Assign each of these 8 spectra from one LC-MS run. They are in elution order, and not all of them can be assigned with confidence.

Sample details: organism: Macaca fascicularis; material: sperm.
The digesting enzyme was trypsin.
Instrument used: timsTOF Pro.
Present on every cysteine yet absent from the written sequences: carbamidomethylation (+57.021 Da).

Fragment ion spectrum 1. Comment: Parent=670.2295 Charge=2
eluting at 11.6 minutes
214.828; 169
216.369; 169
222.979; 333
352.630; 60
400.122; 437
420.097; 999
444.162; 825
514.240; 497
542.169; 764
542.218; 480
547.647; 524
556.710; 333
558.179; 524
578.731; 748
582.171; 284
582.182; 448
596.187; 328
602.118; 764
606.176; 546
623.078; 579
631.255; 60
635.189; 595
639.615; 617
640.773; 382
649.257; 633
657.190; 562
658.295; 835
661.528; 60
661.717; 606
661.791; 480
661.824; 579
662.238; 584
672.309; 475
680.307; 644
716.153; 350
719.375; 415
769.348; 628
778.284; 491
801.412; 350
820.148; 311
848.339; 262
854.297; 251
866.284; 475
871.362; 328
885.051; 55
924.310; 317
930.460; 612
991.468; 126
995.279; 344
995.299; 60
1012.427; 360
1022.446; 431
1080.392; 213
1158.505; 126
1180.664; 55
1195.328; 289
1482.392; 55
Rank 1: unidentified

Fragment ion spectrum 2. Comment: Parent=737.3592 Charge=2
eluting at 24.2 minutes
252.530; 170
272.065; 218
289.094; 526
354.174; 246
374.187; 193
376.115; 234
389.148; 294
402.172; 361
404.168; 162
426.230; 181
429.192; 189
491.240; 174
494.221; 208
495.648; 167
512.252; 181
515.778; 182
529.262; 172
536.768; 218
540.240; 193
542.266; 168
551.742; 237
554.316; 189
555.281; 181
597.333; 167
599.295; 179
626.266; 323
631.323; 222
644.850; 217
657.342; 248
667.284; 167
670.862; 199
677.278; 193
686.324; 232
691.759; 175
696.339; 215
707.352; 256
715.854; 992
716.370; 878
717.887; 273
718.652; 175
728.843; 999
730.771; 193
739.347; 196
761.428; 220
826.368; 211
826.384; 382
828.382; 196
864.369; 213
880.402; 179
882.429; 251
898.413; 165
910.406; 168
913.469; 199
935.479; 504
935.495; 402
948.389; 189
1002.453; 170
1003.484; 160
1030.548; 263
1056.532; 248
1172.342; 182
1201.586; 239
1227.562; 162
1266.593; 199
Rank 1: unidentified

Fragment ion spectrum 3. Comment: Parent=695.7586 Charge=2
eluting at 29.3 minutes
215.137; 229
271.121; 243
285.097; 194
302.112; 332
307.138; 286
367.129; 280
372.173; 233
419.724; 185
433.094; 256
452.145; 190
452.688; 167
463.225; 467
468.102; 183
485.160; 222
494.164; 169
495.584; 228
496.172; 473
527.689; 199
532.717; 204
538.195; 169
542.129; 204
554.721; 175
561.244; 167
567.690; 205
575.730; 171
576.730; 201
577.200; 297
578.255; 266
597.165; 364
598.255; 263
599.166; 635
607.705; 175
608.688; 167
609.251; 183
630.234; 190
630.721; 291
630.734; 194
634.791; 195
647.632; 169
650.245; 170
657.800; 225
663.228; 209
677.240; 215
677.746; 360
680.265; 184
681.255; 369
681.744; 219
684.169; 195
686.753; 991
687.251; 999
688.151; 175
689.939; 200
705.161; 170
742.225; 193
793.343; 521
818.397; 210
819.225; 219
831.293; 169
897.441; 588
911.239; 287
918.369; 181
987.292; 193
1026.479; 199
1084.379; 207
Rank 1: unknown

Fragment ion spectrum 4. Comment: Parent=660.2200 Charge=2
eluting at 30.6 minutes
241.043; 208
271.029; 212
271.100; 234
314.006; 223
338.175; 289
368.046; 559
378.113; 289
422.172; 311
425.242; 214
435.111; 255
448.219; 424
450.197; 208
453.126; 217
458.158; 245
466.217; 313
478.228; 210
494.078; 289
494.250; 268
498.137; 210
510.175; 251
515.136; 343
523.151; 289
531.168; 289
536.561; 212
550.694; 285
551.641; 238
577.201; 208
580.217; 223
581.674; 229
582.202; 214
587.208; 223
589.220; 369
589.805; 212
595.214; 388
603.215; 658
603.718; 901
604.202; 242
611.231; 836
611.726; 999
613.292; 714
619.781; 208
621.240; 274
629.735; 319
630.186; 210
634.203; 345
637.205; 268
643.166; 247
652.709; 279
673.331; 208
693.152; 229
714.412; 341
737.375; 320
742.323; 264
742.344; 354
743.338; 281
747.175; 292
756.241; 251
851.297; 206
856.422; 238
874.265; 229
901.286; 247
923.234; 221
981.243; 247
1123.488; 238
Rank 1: unidentified

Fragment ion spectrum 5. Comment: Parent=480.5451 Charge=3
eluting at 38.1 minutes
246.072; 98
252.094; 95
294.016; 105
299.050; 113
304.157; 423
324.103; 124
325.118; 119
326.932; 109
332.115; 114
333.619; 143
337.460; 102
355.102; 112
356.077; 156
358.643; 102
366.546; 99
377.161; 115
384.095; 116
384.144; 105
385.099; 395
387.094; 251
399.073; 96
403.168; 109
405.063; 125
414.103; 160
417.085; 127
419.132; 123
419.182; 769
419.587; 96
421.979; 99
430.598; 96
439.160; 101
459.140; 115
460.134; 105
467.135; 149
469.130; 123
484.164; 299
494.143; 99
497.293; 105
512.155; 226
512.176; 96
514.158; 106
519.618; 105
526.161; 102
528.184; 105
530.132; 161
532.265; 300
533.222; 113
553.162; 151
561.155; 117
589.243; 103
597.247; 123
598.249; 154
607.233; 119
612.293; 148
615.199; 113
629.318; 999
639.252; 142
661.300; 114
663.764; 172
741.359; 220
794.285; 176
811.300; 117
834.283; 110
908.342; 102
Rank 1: no confident match

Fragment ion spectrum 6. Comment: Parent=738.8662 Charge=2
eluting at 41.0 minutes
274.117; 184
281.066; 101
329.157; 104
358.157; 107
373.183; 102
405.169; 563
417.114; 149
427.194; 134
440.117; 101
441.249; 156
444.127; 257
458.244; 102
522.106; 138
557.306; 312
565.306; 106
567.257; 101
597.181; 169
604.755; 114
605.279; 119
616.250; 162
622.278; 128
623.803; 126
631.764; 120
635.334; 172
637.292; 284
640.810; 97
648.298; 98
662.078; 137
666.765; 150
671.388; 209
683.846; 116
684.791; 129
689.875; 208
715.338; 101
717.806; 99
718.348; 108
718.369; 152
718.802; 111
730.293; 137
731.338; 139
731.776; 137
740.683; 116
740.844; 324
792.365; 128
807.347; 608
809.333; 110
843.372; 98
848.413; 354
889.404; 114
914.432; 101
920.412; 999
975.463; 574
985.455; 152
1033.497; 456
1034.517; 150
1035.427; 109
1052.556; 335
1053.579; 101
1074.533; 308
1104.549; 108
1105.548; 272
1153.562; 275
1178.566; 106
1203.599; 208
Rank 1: CLVALLGSENDGTK
Conf.: 0.85
Other contenders: other (prob. 0.15)
Annotation: 274.117: b2 | 373.183: b3 | 557.306: b5 | 920.412: y9 | 1033.497: y10 | 1203.599: y12

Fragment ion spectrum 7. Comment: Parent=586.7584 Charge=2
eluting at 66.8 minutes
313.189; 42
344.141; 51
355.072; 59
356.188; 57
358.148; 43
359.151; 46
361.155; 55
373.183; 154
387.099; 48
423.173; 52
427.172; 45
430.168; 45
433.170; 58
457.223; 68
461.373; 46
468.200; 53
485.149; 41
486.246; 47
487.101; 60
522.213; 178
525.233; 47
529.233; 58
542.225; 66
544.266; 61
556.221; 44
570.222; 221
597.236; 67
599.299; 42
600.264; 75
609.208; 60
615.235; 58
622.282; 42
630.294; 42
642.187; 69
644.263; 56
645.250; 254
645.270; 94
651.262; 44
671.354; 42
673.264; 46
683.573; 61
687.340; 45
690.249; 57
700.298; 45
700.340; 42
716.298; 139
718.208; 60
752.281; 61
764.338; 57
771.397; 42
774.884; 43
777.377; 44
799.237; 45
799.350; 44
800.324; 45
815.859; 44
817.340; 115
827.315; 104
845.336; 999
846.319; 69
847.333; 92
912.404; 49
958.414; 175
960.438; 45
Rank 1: no reliable match

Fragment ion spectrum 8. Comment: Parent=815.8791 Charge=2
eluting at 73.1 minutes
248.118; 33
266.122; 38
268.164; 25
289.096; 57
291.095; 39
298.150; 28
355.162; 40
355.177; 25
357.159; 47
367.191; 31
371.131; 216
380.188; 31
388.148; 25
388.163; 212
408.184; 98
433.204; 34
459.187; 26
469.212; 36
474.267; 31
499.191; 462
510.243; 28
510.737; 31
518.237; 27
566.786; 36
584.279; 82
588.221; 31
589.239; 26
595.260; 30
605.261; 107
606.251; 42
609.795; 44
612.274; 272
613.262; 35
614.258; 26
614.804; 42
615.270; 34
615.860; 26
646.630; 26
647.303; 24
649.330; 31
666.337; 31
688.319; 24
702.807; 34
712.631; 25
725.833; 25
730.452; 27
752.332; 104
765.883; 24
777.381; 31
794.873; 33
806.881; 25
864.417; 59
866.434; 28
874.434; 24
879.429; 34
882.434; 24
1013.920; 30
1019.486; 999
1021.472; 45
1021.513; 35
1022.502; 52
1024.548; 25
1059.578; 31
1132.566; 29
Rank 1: no reliable match